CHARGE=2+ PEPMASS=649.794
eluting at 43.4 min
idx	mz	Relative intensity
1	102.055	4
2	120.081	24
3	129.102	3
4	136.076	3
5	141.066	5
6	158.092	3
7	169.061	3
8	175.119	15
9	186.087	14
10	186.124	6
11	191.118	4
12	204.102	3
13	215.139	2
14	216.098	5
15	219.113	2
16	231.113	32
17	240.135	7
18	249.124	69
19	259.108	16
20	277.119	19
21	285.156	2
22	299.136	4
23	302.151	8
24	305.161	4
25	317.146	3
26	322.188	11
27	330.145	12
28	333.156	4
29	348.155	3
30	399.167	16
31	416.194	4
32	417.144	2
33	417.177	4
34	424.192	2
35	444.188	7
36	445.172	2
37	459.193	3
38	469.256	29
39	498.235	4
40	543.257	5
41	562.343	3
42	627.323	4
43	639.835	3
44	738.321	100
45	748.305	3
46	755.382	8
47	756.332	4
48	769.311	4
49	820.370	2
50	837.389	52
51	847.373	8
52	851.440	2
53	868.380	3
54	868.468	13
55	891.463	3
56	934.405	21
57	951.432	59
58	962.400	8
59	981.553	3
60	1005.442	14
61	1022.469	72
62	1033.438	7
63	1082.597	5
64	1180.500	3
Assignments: 175.119 y1 | 322.188 y2 | 469.256 y3 | 738.321 y6 | 837.389 y7 | 951.432 y8 | 1022.469 y9 | 277.119 b2 | 348.155 b3 | 158.092 y1-NH3 | 305.161 y2-NH3 | 820.370 y7-NH3 | 934.405 y8-NH3 | 1005.442 y9-NH3 | 259.108 b2-H2O | 330.145 b3-H2O | 444.188 b4-H2O | 445.172 b4-NH3 | 543.257 b5-H2O | 102.055 a1 | 249.124 a2 | 186.087 int(AN) | 191.118 int(FA-CO) | 219.113 int(FA) | 285.156 int(ANV) | 333.156 int(FAN) | 417.144 int(N[Ammonia-loss]GDF) | 120.081 F immonium
Peptide: EFANVN[Ammonia-loss]GDFFR - 70%
Neutral mass: 1297.573 Da

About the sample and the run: organism=Prevotella intermedia ATCC 25611 = DSM 20706. Recorded for this sample: strain: ATCC 25611. The peptides come from proteins digested with trypsin. Spectra were acquired on Orbitrap Fusion Lumos.